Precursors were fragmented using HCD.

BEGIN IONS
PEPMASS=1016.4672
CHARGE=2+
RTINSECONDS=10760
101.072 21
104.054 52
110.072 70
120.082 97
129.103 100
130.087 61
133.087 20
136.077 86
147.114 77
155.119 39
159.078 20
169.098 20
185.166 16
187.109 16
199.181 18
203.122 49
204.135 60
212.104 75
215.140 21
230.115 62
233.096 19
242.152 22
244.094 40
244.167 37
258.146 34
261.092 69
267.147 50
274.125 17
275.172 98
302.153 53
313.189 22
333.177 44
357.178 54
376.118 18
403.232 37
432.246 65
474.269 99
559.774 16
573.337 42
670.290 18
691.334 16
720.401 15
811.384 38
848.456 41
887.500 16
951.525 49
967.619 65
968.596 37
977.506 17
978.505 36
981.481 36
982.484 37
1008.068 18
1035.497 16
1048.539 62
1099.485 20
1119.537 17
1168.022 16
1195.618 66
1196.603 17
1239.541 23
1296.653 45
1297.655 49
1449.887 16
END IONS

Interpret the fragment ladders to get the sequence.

From precursor m/z 1016.4672 and charge 2+, the neutral mass comes to 2030.920 Da.

y series read C-terminus first; origin at water plus a proton (19.018):
y1 147.114: +128.096 = K
y2 204.135: +57.021 = G
y3 275.172: +71.037 = A
y4 403.232: +128.060 = Q
y5 474.269: +71.037 = A
y6 573.337: +99.068 = V
y7 720.401: +147.064 = F
y8 848.456: +128.055 = Q
y9 977.506: +129.050 = E
y10 1048.539: +71.033 = A
y11 1195.618: +147.079 = F
y12 1296.653: +101.035 = T
Subtract the last y ion from the whole peptide (MH+): 735.27 = residues left unassigned

Partial sequence: <gap 735.27>TFAEQFVAQAGK.

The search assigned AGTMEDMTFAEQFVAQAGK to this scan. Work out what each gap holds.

- AGTMEDM: calculated 735.257, observed 735.27
Calculated mass 2030.908 Da; observed 2030.920 Da.

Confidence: 99%
Assigned peaks: 129.103 y1-H2O | 474.269 y5 | 275.172 y3 | 120.082 imm F | 147.114 y1 | 212.104 b3-H2O | 261.092 int. ME | 1195.618 y11 | 230.115 b3 | 1048.539 y10 | 130.087 y1-NH3 | 204.135 y2 | 104.054 imm M | 1297.655 y12 M+1 | 1296.653 y12 | 573.337 y6 | 848.456 y8 | 403.232 y4 | 258.146 y3-NH3 | 101.072 a2 | 159.078 int. GT | 233.096 int. TM | 376.118 int. MED | 977.506 y9 | 187.109 y2-NH3 | 720.401 y7